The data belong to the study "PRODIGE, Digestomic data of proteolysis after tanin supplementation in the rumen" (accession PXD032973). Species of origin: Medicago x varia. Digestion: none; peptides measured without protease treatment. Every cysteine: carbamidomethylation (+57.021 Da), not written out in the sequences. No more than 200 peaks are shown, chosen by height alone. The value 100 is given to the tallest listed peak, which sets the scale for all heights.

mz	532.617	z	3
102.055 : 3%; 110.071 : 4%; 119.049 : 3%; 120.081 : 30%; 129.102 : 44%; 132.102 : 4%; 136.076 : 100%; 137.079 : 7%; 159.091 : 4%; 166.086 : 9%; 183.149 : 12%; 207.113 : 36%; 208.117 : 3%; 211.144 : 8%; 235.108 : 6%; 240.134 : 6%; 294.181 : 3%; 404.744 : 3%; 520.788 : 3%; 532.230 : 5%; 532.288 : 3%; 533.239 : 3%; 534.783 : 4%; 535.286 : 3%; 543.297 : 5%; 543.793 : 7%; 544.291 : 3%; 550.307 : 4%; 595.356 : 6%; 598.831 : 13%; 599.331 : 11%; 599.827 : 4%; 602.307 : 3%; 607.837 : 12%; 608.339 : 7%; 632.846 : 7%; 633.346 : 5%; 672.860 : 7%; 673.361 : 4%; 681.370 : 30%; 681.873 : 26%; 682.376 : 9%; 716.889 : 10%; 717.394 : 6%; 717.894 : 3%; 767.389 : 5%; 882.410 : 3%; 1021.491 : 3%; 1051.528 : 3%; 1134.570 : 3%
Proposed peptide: YAPLIRDGRMEKF (0.99)
Theoretical neutral mass: 1594.8290 Da
Matched intensity: 68%
Backbone bonds with an ion: 7 of 12
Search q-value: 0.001
Stretches of unproven order: L4-R6, G8-E11
Assigned peaks: [(166.086, "y1"), (294.181, "y2"), (767.389, "y6"), (882.410, "y7"), (632.846, "y10++"), (681.370, "y11++"), (716.889, "y12++"), (235.108, "b2"), (1021.491, "y8-NH3"), (1134.570, "y9-NH3"), (672.860, "y11-NH3++"), (207.113, "a2"), (183.149, "internal-PL-CO"), (211.144, "internal-PL"), (595.356, "internal-PLIRD"), (102.055, "E immonium"), (120.081, "F immonium"), (136.076, "Y immonium"), (137.079, "Y immonium M+1"), (208.117, "a2 M+1"), (633.346, "y10++ M+1"), (673.361, "y11-NH3++ M+1"), (681.873, "y11++ M+1"), (682.376, "y11++ M+2"), (717.394, "y12++ M+1"), (717.894, "y12++ M+2")]